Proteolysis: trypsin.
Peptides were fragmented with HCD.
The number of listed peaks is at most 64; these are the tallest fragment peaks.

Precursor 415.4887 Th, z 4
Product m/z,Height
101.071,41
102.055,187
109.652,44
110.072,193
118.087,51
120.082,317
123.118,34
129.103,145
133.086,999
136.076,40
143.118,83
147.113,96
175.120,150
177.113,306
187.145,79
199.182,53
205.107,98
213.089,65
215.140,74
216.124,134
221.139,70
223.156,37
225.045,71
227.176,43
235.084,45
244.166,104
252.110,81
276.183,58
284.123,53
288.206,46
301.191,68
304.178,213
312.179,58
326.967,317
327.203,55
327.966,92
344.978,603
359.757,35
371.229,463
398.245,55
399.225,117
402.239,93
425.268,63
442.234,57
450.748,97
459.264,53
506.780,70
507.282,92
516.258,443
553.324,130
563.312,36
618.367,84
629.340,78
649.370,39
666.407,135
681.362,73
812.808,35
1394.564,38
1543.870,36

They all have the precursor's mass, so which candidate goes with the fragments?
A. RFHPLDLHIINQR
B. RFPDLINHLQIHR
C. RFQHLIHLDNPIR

Candidate B: RFPDLINHLQIHR. Number of matched b and y ions: 2 for A, 10 for B and 3 for C.

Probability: 0.99
Marked peaks: 101.071 = Q immonium, 110.072 = H immonium, 120.082 = F immonium, 175.120 = y1, 276.183 = a2, 304.178 = b2, 312.179 = y2, 402.239 = y6++, 425.268 = y3, 450.748 = y7-NH3++, 459.264 = y7++, 507.282 = y8-NH3++, 516.258 = b4, 553.324 = y4, 629.340 = b5, 666.407 = y5